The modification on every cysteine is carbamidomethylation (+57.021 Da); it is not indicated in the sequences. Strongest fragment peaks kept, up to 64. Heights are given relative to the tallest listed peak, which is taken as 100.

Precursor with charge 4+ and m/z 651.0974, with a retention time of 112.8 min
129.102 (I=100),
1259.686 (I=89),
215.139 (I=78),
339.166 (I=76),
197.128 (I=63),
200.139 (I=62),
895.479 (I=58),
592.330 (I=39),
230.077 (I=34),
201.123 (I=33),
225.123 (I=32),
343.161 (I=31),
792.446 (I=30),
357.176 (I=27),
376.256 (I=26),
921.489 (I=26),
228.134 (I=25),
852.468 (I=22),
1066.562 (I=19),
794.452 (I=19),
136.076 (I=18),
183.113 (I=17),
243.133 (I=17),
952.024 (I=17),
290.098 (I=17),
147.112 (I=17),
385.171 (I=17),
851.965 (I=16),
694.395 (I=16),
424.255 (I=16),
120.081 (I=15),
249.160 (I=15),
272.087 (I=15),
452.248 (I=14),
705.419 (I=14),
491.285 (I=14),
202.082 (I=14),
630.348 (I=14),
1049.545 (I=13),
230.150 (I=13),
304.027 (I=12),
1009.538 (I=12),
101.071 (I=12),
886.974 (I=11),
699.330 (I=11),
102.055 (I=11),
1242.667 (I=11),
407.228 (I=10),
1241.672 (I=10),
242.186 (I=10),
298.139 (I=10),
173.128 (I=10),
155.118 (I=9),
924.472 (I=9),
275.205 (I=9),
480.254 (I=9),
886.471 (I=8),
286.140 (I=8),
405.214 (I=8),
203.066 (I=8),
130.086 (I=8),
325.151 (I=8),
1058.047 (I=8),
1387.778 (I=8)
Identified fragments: 147.112: y1+, 275.205: y2+, 376.256: y3+, 491.285: y4+, 592.330: y5+, 705.419: y6+, 792.446: y7+, 921.489: y8+, 1049.545: y9+, 1259.686: y11+, 630.348: y11++, 1387.778: y12+, 694.395: y12++, 794.452: y14++, 851.965: y15++, 895.479: y16++, 952.024: y17++, 1009.538: y18++, 1066.562: y19++, 243.133: b2+, 357.176: b3+, 699.330: b6+, 129.102: y1-H2O+, 130.086: y1-NH3+, 1241.672: y11-H2O+, 1242.667: y11-NH3+, 886.471: y16-H2O++, 886.974: y16-NH3++, 1058.047: y19-NH3++, 225.123: b2-H2O+, 339.166: b3-H2O+, 452.248: b4-H2O+, 102.055: a1+, 215.139: a2+, 173.128: int. LS-CO, 183.113: int. LS-H2O, 200.139: int. LN-CO, 201.123: int. LS, 202.082: int. ND-CO, 203.066: int. SD, 228.134: int. LN, 230.077: int. ND, 230.150: int. TK, 242.186: int. LK, 272.087: int. SDS-H2O, 290.098: int. SDS, 343.161: int. IND, 101.071: Q immonium, 852.468: y15++ iso1
Best match: ELNINDLSDSLKPLQESLTDTKK (99%)
Modified residues: none
Molecular formula: C111H189N29O42
Monoisotopic mass: 2600.3545 Da
Precursor mass error: +2.3 ppm
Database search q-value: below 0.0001
Protein: Sec-independent protein translocase protein TatB homolog (tatB, A0AAI8MMR4)
Position in protein: 88-110
Taxon: Helicobacter cinaedi
Observed mass: 2600.360 Da

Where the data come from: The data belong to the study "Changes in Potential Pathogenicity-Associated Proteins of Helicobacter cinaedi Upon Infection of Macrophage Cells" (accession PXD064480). Taxon: Helicobacter cinaedi CCUG 18818 = ATCC BAA-847. Sample details: strain: ATCC BAA-847. enzyme=trypsin. Mass spectrometer used: Q Exactive HF.